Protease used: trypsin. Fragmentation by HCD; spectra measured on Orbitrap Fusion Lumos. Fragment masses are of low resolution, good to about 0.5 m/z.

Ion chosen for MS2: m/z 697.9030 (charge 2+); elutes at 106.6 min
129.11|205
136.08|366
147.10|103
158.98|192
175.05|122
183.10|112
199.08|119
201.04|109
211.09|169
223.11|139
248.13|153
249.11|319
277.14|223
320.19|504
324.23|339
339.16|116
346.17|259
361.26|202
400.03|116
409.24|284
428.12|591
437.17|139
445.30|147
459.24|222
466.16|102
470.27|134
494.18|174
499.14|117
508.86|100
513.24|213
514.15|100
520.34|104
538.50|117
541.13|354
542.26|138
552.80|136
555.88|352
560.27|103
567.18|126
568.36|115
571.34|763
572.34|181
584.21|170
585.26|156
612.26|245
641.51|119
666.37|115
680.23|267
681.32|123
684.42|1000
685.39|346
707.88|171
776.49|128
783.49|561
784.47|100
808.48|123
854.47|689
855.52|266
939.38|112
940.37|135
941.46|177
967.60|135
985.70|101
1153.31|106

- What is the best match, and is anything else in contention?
  1. YLC[Trioxidation]LAVLPLITK (0.90)

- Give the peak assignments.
  * 129.11 = y1-H2O
* 147.10 = y1
* 248.13 = y2
* 249.11 = a2
* 277.14 = b2
* 361.26 = y3
* 400.03 = a3
* 428.12 = b3
* 513.24 = a4
* 541.13 = b4
* 542.26 = b4 iso1
* 571.34 = y5
* 572.34 = y5 iso1
* 584.21 = a5
* 612.26 = b5
* 684.42 = y6
* 685.39 = y6 iso1
* 783.49 = y7
* 784.47 = y7 iso1
* 854.47 = y8
* 855.52 = y8 iso1
* 967.60 = y9